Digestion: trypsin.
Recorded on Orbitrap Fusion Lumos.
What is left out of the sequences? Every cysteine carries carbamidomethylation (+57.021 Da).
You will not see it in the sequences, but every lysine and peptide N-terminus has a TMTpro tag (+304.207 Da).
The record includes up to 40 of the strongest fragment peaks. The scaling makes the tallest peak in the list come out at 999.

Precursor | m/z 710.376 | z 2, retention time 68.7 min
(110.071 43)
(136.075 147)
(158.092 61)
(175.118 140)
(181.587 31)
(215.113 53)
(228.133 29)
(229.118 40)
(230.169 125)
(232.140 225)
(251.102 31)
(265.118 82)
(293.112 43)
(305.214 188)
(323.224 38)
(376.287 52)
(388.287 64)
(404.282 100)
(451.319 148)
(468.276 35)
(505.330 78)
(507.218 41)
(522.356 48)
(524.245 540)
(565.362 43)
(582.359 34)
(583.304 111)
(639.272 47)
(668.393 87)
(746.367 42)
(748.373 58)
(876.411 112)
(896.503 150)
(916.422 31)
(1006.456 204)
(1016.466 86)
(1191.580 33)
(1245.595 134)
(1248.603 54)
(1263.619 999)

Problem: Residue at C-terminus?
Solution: Arginine [R].

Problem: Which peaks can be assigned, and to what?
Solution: 175.118 = y1 +R; 232.140 = y2 +G; 524.245 = y4 +YE; 639.272 = y5 +D; 1016.466 = y8 +TYI; 404.282 = b1 +V; 505.330 = b2 +T; 668.393 = b3 +Y; 896.503 = b5 +ID; 158.092 = y1-NH3; 215.113 = y2-NH3; 507.218 = y4-NH3; 376.287 = a1; 136.075 = imm(Y); 305.214 = cleaved tag

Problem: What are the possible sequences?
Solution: VTYIDYEGR (prob. 99%)

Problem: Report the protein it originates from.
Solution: Cleavage and polyadenylation specificity factor subunit 2 (Cpsf2, O35218), residues 535 to 543.